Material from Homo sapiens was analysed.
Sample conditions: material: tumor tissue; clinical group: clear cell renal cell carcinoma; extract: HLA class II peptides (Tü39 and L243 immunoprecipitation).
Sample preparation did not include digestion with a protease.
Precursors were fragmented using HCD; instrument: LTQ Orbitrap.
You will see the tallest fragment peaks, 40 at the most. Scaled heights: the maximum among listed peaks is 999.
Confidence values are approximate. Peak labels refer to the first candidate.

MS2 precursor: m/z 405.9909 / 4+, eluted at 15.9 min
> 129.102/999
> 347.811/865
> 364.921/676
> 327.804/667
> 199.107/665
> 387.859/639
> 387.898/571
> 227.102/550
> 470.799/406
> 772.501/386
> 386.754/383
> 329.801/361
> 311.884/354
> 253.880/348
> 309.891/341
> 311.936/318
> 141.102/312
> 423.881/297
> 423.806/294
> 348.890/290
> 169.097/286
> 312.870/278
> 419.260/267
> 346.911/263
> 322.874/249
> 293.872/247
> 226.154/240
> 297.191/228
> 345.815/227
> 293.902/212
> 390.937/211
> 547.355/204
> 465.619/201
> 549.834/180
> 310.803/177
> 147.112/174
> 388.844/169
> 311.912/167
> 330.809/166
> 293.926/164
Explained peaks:
* 147.112 = y1+ +K
* 419.260 = y4+ +GSK
* 547.355 = y5+ +K
* 772.501 = y7+ +PK
* 386.754 = y7++
* 470.799 = y9++ +PA
* 549.834 = y11++ +SA
* 465.619 = y14+++ +PAK
* 227.102 = b2+ +PE
* 129.102 = y1-H2O+
* 199.107 = a2+
* 297.191 = internal PAK
First choice: PEPAKSAPAPKKGSKK - 90%
Formula: C72H125N21O21
Monoisotopic mass: 1619.9359 Da
Precursor mass error: -0.9 ppm
Matched intensity: 33%
Precursor neutral mass: 1619.934 Da
Residues whose order the peaks leave open: P1-E2, P3-K5, S6-A7, P8-A9, P10-K11, G13-K15